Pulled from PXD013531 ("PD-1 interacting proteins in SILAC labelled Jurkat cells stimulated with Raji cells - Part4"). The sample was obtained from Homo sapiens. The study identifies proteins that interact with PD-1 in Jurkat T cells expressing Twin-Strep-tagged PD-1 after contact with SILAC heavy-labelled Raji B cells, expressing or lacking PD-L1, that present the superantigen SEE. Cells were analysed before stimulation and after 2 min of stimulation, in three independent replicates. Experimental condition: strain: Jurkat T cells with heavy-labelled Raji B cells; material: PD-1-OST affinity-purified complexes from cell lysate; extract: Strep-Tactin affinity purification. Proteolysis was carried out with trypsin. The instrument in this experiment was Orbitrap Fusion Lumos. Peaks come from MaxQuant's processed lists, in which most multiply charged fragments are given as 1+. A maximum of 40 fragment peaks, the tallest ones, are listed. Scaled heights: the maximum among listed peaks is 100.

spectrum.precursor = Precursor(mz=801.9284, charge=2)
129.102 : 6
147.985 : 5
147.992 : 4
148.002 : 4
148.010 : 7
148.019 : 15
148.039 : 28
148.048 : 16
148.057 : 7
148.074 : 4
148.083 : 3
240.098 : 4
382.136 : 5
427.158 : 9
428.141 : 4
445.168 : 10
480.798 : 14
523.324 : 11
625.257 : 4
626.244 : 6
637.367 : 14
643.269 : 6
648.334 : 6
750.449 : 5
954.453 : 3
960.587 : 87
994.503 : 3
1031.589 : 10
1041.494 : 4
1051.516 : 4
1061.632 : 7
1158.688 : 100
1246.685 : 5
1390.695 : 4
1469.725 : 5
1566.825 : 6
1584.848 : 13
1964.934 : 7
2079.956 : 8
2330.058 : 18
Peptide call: EGSGNPTPLINPLAGR[+10.0083] (prob. 90%)
Mods: a heavy SILAC label on R16; Share of listed intensity explained: 57%; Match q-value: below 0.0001; From protein: CCR4-NOT transcription complex subunit 2 (CNOT2, Q9NZN8); Location: 240-255; Stretches of unproven order: E1-N5, P8-L9, P12-R16
Matched peaks: b5-H2O at 427.158, b5-NH3 at 428.141, b5 at 445.168, y9++ at 480.798, y5 at 523.324, b7-H2O at 625.257, b7-NH3 at 626.244, y6 at 637.367, b7 at 643.269, y7 at 750.449, y9 at 960.587, y10 at 1061.632, y11 at 1158.688